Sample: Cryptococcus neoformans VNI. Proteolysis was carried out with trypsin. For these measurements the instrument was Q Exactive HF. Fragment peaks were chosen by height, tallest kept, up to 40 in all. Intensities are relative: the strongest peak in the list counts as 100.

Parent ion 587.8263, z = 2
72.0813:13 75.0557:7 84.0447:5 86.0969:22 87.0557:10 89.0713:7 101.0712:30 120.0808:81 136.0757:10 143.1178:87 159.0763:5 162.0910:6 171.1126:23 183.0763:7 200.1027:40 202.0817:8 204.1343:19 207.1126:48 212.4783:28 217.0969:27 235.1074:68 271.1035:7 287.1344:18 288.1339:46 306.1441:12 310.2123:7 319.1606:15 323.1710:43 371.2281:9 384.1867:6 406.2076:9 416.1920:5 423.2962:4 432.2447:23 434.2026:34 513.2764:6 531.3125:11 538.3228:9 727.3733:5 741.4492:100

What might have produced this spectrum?
FSAQPIVIDGK
Estimated probability: 0.99

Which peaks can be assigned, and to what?
72.0813  immonium V
84.0447  immonium Q-NH3
86.0969  immonium L/I
101.0712  immonium Q
120.0808  immonium F
159.0763  internal SA
200.1027  internal AQ
204.1343  y2
207.1126  a2
217.0969  b2-H2O
235.1074  b2
287.1344  internal SAQ
288.1339  b3-H2O
306.1441  b3
310.2123  internal PIV
319.1606  y3
371.2281  y7^2
384.1867  internal SAQP
406.2076  a4
416.1920  b4-H2O
423.2962  internal PIVI
432.2447  y4
434.2026  b4
531.3125  y5
538.3228  internal PIVID
741.4492  y7

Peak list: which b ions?
b2, b3 and b4.

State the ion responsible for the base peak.
You are looking at y7 at m/z 741.4492, which corresponds to the last 7 residues (PIVIDGK), charge 1+.

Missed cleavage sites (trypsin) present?
No missed cleavages.

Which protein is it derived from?
Large subunit ribosomal protein L13 (CNAG_06231, J9W0I6), residues 4 to 14.